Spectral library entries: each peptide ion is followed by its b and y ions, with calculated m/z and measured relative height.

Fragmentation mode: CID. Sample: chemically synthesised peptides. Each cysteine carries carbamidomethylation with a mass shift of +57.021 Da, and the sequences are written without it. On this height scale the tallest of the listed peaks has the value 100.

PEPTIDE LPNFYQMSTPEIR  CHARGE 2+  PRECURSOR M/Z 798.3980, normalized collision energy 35
288.2030=26 y2
325.1870=5 b3
417.2129=4 y7^2
417.2456=4 y3
472.2554=15 b4
481.2422=1 y8^2
514.2984=81 y4
562.7739=3 y9^2
615.3461=32 y5
635.3188=17 b5
636.3081=6 y10^2
693.3295=6 y11^2
702.3781=73 y6
741.8559=100 y12^2
763.3774=24 b6
833.4186=63 y7
894.4178=17 b7
961.4772=65 y8
981.4499=5 b8
1082.4976=17 b9
1124.5405=70 y9
1179.5503=1 b10
1271.6089=19 y10
1308.5929=16 b11
1385.6519=18 y11
1421.6770=6 b12
1482.7046=1 y12

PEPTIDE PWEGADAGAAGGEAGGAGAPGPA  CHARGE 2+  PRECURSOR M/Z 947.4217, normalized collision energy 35
284.1393=1 b2
341.1819=62 y4
412.2191=4 y5
413.1819=3 b3
469.2405=6 y6
470.2034=2 b4
540.2776=3 y7
541.2405=4 b5
597.2991=3 y8
654.3206=10 y9
656.2675=5 b6
725.3577=12 y10
727.3046=6 b7
784.3260=2 b8
854.4003=4 y11
855.3632=15 b9
911.4218=5 y12
926.4003=16 b10
968.4432=17 y13
983.4218=4 b11
1039.4803=17 y14
1040.4432=12 b12
1110.5175=3 y15
1167.5389=8 y16
1169.4858=13 b13
1238.5760=4 y17
1240.5229=13 b14
1297.5443=4 b15
1353.6029=5 y18
1354.5658=7 b16
1424.6400=1 y19
1425.6029=15 b17
1481.6615=2 y20
1482.6244=8 b18
1553.6615=100 b19
1610.7041=1 y21
1650.7142=1 b20
1707.7357=5 b21

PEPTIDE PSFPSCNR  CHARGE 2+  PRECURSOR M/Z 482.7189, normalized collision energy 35
175.1190=1 y1
185.0921=10 b2
289.1619=1 y2
317.1423=6 y5^2
332.1605=15 b3
390.6765=31 y6^2
429.2133=1 b4
434.1925=1 y7^2
449.1925=4 y3
516.2453=1 b5
536.2245=5 y4
633.2773=100 y5
676.2759=1 b6
780.3458=26 y6
790.3188=1 b7
867.3777=9 y7

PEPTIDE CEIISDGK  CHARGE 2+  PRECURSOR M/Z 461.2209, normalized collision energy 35
147.1128=1 y1
204.1343=30 y2
260.1423=1 y5^2
290.0805=51 b2
316.6843=3 y6^2
319.1612=6 y3
403.1646=54 b3
406.1932=51 y4
516.2487=15 b4
519.2773=73 y5
603.2807=3 b5
632.3614=100 y6
718.3076=25 b6
761.4039=3 y7
775.3291=1 b7

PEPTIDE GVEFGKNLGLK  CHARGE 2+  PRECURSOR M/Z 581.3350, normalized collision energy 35
157.0972=1 b2
260.1969=4 y2
272.6763=1 y5^2
286.1397=14 b3
309.6659=1 b6^2
317.2183=11 y3
336.7238=1 y6^2
365.2345=3 y7^2
423.2294=1 b8^2
430.3024=11 y4
433.2082=3 b4
438.7687=82 y8^2
451.7402=1 b9^2
490.2296=4 b5
503.2900=1 y9^2
508.2822=1 b10^2
544.3453=28 y5
552.8242=11 y10^2
618.3246=3 b6
672.4403=19 y6
729.4617=100 y7
732.3675=5 b7
845.4516=8 b8
876.5302=82 y8
902.4730=11 b9
1005.5728=39 y9
1015.5571=23 b10
1104.6411=1 y10